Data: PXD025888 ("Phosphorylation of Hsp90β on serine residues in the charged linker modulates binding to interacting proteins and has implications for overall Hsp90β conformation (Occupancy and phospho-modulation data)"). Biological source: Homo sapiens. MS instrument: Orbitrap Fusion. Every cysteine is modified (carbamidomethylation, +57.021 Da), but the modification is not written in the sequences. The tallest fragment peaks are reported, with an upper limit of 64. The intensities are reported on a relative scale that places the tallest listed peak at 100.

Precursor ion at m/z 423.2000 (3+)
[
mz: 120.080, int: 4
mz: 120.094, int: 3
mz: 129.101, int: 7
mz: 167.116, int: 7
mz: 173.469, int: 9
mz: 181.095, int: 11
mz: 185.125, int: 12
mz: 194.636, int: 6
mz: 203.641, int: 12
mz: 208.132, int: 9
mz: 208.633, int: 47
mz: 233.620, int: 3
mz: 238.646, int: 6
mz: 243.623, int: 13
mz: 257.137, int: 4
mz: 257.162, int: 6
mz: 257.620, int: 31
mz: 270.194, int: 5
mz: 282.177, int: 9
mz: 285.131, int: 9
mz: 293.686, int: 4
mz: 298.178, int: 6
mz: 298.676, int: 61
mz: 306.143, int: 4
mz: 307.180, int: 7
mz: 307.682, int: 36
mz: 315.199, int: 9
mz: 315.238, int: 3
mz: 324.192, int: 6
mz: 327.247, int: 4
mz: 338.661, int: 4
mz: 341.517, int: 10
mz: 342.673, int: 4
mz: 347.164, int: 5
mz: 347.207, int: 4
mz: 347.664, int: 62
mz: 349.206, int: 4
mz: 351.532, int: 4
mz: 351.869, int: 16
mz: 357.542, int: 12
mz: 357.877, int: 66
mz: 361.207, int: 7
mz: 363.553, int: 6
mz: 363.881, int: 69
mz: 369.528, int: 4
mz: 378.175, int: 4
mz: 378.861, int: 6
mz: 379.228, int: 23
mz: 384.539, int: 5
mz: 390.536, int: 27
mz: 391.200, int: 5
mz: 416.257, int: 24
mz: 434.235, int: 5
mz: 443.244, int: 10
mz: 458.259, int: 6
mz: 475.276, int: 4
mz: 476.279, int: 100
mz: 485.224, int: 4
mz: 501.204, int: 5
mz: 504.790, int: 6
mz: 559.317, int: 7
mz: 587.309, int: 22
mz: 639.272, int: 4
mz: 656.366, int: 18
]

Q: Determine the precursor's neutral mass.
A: Subtract 1.00728 from the m/z and multiply the result by 3: 1266.578 Da.

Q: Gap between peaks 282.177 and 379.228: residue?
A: The gap equals 97.051 and corresponds to proline (P), which has a residue mass of 97.053.

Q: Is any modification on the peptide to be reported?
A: Yes, list a heavy SILAC label on R1, a heavy SILAC label on R2, phosphorylation on T3, phosphorylation on T5 and a heavy SILAC label on R9.

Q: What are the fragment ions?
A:
185.125	y1
282.177	y2
379.228	y3
476.279	y4
238.646	y4^2
167.116	b2^2
257.620	b3^2
306.143	b4^2
559.317	y5-H3PO4
639.272	y5-H2O
656.366	y6-H3PO4
416.257	b3-H3PO4
208.633	b3-H3PO4^2
257.162	b4-H3PO4^2
347.664	b5-H3PO4^2
390.536	precursor-H3PO4^3

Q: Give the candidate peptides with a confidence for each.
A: R(+10)R(+10)T(ph)PT(ph)PPPR(+10) [very strong, 99%]

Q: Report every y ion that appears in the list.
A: y1, y2, y3 and y4.

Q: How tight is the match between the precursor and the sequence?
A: We calculate m/z 423.1999, so the error is +0.3 ppm.

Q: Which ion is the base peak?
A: The ion observed at m/z 476.279 is y4. It represents the last 4 residues (PPPR), charge 1+.